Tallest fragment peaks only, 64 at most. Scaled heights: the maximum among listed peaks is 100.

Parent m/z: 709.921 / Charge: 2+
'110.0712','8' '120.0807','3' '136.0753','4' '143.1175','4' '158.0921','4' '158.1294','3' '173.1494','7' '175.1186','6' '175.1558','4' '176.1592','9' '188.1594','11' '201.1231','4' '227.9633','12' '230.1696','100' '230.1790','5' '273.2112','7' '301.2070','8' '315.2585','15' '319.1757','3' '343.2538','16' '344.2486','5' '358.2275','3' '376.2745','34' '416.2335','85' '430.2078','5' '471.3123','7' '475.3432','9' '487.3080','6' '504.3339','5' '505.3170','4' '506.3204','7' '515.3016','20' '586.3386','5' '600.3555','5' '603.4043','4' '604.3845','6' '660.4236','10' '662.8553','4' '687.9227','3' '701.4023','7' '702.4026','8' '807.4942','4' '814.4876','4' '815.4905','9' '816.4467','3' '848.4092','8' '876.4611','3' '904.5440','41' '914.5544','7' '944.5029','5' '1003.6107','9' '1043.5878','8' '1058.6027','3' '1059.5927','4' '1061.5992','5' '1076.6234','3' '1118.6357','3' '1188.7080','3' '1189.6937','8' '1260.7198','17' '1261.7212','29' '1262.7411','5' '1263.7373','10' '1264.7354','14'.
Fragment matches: 376.2745 = y1; 475.3432 = y2; 603.4043 = y3; 660.4236 = y4; 807.4942 = y5; 904.5440 = y6; 1003.6107 = y7; 1118.6357 = y8; 301.2070 = b1; 416.2335 = b2; 515.3016 = b3; 816.4467 = b6; 944.5029 = b7; 273.2112 = a1; 487.3080 = a3; 430.2078 = internal PFGQ; 120.0807 = immonium F; 230.1696 = intact tag
Sequences that fit:
  [+229.1629]-ADVPFGQVK[+229.1629] (99%)
Modified residues: a TMT 6/10/11-plex tag on the N-terminus and a TMT 6/10/11-plex tag on K9
Molecular formula: C60[13C]8H109N13[15N]2O17
Theoretical neutral mass: 1417.8335 Da
Cleavages seen: 8 of 8
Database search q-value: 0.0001
Neutral mass: 1417.827 Da

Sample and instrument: Organism of origin: Drosophila melanogaster. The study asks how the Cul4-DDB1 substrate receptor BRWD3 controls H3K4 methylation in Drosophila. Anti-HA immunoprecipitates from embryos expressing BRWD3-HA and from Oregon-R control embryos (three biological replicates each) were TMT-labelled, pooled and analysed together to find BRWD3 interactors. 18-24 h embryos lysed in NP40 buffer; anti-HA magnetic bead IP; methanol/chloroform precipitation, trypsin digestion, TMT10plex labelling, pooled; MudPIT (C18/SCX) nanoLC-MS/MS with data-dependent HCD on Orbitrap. The proteins were cleaved with trypsin. MS/MS on Orbitrap Fusion, fragmentation by HCD.